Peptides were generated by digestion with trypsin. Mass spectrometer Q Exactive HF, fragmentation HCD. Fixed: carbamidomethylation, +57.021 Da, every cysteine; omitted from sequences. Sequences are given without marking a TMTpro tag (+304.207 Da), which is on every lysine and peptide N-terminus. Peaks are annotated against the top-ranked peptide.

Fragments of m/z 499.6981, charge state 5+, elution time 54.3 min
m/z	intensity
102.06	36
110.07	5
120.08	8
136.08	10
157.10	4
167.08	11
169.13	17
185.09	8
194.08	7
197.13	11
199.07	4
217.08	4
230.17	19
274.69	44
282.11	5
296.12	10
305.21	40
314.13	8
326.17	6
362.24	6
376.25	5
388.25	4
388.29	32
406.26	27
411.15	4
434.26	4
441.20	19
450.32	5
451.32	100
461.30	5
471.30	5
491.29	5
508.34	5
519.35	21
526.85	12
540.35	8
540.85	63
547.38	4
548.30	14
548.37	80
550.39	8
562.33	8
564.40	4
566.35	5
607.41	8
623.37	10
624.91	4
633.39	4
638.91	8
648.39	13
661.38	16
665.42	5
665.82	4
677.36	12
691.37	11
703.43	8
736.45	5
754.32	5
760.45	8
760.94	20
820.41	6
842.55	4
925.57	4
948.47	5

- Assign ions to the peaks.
  451.32 -> y1 +K, 548.37 -> y2 +P, 274.69 -> y2^2+, 406.26 -> b1 +T, 519.35 -> b2 +I, 648.39 -> b3 +E, 540.85 -> b4^2+ +K, 638.91 -> b6^2+ +PV, 703.43 -> b7^2+ +E, 760.94 -> b8^2+ +D, 157.10 -> int(PS-CO), 167.08 -> int(PS-H2O), 169.13 -> int(PV-CO), 185.09 -> int(PS), 197.13 -> int(PV), 199.07 -> int(SE-H2O), 217.08 -> int(SE), 296.12 -> int(PSE-H2O), 314.13 -> int(PSE), 326.17 -> int(PVE), 441.20 -> int(PVED), 102.06 -> imm. E, 305.21 -> cleaved tag

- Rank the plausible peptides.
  {"TIEKPVEDPSELPK": "99%"}
Probably mixed in: WAEEAGVK, 3+, precursor 499.96. Ions: 550.39 -> y2, 562.33 -> b2, 607.41 -> y3, 691.37 -> b3, 820.41 -> b4, 948.47 -> b6